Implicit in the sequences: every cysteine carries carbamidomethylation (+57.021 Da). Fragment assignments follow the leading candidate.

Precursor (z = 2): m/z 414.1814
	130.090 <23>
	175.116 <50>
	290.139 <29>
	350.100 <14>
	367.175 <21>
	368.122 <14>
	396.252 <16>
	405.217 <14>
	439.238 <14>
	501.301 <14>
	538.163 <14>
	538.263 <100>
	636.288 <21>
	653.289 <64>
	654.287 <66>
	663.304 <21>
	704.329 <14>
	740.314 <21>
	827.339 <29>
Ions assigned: 175.116 = y1 +R, 538.263 = y4 +FTD, 653.289 = y5 +D, 740.314 = y6 +S
Top candidate: SSDFTDR
Estimated probability: 0.99
Modified residues: none
Error: +3.1 ppm
Share of listed intensity explained: 42%
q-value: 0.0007
Measured neutral mass: 826.348 Da
Order taken from the database: F4-D6

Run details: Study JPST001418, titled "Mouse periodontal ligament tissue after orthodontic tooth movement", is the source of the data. The analysed material came from Mus musculus. Sample conditions: strain: C57BL/6J; material: periodontal ligament, mesial side (compression); treatment: orthodontic tooth movement (Ni-Ti coil spring, 25 gf); time: 14 days. Protein digestion was performed with trypsin. Recorded on TripleTOF 5600.